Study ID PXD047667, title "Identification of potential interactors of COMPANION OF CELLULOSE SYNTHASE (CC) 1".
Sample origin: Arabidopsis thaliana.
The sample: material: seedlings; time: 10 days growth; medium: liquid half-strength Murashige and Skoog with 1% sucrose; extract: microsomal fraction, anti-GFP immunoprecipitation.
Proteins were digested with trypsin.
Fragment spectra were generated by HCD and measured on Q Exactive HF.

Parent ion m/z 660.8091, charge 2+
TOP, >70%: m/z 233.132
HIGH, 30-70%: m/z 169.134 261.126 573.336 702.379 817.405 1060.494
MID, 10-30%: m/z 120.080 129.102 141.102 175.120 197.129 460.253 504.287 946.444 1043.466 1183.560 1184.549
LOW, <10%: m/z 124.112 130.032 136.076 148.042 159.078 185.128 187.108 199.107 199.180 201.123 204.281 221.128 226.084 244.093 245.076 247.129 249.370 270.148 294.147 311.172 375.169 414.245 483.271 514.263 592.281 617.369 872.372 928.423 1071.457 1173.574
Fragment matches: a2 at 233.132, y9 at 1060.494, y6 at 702.379, y7 at 817.405, b2 at 261.126, y5 at 573.336, y8 at 946.444, y4 at 460.253, b2-CH4SO at 197.129, y9-NH3 at 1043.466, y10 at 1173.574, internal-ED at 245.076, b3-CH4SO at 311.172, internal-NE-H2O at 226.084, b3 at 375.169, internal-DELR at 514.263, internal-NE at 244.093
Proposed sequence: M(ox)LNEDELRDAV [99%]
Modified residues: oxidation on M1; Monoisotopic mass: 1319.6027 Da; Mass error: +0.7 ppm; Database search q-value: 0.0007; Precursor neutral mass: 1319.604 Da